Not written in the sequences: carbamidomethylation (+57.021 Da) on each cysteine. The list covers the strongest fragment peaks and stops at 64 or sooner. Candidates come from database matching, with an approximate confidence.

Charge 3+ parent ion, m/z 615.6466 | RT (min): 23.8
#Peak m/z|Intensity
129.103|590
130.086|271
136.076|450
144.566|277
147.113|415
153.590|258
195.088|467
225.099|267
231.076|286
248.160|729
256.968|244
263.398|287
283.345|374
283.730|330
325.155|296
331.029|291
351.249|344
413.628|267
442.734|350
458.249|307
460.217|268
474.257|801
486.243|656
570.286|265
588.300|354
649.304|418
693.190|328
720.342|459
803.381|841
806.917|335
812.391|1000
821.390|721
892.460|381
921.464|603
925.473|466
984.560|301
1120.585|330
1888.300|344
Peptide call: RASGNYATVISHNPETK
Probability: 99%
Mods: none; Formula: C78H125N25O27; Precursor mass error: +0.2 ppm; Share of listed intensity explained: 60%; Protein: Large ribosomal subunit protein uL2 (rpl8, A0A8C4EQM8); Location: 128-144; Taxon: Dicentrarchus labrax; Neutral mass: 1843.918 Da; Order not fixed by the main ion series: R1-N5, P14-E15
What each peak is: 147.11 is y1, 248.16 is y2, 474.26 is y4, 588.30 is y5, 812.39 is y7, 925.47 is y8, 486.24 is b5, 649.30 is b6, 325.16 is b6²⁺, 720.34 is b7, 821.39 is b8, 1120.59 is b11, 129.10 is y1-H2O, 130.09 is y1-NH3, 570.29 is y5-H2O, 803.38 is b8-H2O, 458.25 is a5, 225.10 is SH internal, 136.08 is imm. Y

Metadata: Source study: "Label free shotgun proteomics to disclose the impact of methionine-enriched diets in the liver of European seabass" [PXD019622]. The sample analysed here came from Dicentrarchus labrax. Recorded for this sample: material: liver; time: 85 days of feeding. The protease here was trypsin. The instrument used was Q Exactive.